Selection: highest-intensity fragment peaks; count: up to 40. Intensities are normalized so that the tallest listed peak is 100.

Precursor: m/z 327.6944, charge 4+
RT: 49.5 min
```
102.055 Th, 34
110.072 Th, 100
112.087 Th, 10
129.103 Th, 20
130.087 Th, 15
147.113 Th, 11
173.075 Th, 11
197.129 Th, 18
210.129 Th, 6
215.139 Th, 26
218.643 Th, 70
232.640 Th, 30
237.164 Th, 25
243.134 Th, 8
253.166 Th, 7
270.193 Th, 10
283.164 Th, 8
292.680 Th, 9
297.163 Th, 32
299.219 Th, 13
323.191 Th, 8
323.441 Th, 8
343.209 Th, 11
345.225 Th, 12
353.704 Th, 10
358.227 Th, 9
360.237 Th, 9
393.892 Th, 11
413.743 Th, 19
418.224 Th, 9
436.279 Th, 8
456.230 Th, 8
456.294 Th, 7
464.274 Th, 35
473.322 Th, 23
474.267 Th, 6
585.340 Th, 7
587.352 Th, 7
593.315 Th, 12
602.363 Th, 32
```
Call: RLGHELELRGK
Confidence: 99%
Other possibilities: none in contention
Theoretical neutral mass: 1306.7470 Da; Mass error: +1.2 ppm; Intensity explained: 78%; Source protein: Spectrin beta chain, non-erythrocytic 2 (SPTBN2, O15020); Protein positions: 1572-1582; Taxon: Homo sapiens; Precursor neutral mass: 1306.748 Da; Order taken from the database: R1-L2, G3-H4, R9-G10
Identified fragments: Imm-E 102.055; Imm-H 110.072; Imm-R-NH3 112.087; y1-H2O 129.103; y1-NH3 130.087; y1 147.113; internal EL-CO 215.139; b4++ 232.640; y4++ 237.164; internal EL 243.134; b2-NH3 253.166; b2 270.193; y5-H2O++ 292.680; b5++ 297.163; a3 299.219; p-H2O++++ 323.191; p-NH3++++ 323.441; y3-NH3 343.209; b6++ 353.704; y6++ 358.227; y3 360.237; y7-H2O++ 413.743; b7++ 418.224; a4 436.279; y4-NH3 456.294; b4 464.274; y4 473.322; y5-NH3 585.340; b5 593.315; y5 602.363

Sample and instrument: Sample: Homo sapiens. Conditions of this sample: method: Q Exactive, LC-MS/MS. enzyme=trypsin. Which fragmentation method? HCD.